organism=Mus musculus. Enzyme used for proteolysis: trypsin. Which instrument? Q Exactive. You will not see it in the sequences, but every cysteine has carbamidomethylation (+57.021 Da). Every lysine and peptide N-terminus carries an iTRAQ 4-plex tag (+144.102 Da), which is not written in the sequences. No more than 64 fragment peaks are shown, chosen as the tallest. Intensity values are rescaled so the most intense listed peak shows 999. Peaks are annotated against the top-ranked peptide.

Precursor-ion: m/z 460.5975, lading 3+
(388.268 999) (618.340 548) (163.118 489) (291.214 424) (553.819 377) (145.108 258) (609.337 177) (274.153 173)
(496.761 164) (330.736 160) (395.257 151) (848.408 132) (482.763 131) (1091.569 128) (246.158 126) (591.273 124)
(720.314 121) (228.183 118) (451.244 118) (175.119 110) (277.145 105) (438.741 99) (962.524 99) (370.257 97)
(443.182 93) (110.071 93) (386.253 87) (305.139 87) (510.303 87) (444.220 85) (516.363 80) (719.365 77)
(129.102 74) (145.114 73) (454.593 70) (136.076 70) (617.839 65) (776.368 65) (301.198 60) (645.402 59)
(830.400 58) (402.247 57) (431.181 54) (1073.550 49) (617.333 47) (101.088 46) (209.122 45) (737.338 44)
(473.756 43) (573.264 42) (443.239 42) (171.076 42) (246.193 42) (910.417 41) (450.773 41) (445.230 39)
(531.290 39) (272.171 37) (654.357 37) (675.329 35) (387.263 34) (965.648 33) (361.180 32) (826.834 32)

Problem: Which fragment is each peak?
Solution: y1 = 291.214, y2 = 388.268, y3++ = 330.736, y4++ = 395.257, y6++ = 510.303, y7++ = 553.819, b1 = 274.153, b2 = 361.180, b4 = 591.273, b5 = 720.314, b6++ = 496.761, y2-H2O = 370.257, y4-H2O++ = 386.253, y5-H2O++ = 450.773, b3-H2O = 444.220, b4-H2O = 573.264, a1 = 246.158, p-H2O+++ = 454.593, internal EK = 402.247, internal EEK = 531.290, cleaved tag = 145.108

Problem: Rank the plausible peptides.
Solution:
1. ESTEEKPK	99%

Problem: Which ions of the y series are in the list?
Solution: y1, y2, y3, y4, y6 and y7.

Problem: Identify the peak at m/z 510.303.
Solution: The peak at m/z 510.303 is the ion y6++, which here means the last 6 residues (TEEKPK), charge 2+.

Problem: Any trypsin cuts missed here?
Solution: It has none.